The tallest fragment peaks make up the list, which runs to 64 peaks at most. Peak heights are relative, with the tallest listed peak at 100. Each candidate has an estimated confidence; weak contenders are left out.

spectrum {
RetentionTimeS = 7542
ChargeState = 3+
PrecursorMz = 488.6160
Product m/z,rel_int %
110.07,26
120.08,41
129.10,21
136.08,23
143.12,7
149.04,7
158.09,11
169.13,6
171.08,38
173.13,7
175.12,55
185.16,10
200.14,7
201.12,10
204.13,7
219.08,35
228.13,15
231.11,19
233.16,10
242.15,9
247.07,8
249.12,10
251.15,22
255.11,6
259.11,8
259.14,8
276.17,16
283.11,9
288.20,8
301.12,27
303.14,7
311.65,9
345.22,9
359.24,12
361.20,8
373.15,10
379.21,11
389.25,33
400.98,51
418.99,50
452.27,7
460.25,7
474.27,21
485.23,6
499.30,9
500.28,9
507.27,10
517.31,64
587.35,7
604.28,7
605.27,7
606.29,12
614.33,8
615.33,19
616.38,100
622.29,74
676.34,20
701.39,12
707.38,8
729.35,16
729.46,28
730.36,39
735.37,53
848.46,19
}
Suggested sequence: HLQQDLIVQLTR (99%)
Modified residues: none
Calculated monoisotopic mass: 1462.8256 Da
Bonds covered: 10 of 11
Residues whose order the peaks leave open: H1-L2
Peak identities: y1 +R 175.12, y2 +T 276.17, y3 +L 389.25, y4 +Q 517.31, y5 +V 616.38, y6 +I 729.46, b2 +HL 251.15, b3 +Q 379.21, b4 +Q 507.27, b5 +D 622.29, b5 2+ 311.65, b6 +L 735.37, b7 +I 848.46, b8 2+ +V 474.27, y1-NH3 158.09, y2-NH3 259.14, y4-H2O 499.30, y4-NH3 500.28, b3-H2O 361.20, b5-H2O 604.28, b5-NH3 2+ 303.14, a6 707.38, int. VQ-CO 200.14, int. VQ 228.13, int. LQ 242.15, int. LQQD 485.23, immonium H 110.07

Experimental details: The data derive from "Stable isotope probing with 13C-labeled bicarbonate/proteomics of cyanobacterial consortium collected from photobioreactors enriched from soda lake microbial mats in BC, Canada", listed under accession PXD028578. Taxon: Phormidium sp. OSCR. Proteolysis: trypsin. The spectra come from Q Exactive, and fragmentation was by HCD.